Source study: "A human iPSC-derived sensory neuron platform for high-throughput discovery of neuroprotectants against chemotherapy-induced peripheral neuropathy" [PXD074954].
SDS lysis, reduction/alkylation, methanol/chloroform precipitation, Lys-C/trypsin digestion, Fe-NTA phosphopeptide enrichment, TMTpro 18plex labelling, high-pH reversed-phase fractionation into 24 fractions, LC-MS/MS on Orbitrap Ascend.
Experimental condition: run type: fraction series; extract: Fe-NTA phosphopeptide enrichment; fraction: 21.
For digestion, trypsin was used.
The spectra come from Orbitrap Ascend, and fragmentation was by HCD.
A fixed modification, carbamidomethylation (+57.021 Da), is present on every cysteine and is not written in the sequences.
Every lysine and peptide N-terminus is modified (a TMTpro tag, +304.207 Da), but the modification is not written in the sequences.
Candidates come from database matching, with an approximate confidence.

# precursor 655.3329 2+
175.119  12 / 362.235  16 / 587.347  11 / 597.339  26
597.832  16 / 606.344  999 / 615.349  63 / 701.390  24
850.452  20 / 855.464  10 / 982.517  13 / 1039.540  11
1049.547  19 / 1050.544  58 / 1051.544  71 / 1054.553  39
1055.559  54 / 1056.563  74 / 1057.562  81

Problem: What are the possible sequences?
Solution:
* GPQGGPGLS[+79.9663]R - confident, 99%

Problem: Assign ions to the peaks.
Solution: 175.119 = y1, 362.235 = b1, 587.347 = b3, 606.344 = precursor-H3PO4(2+), 701.390 = b5, 850.452 = y9-H3PO4, 855.464 = b7

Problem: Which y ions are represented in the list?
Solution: y1.

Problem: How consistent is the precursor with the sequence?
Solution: Computed m/z 655.3329, giving 0.0 ppm error.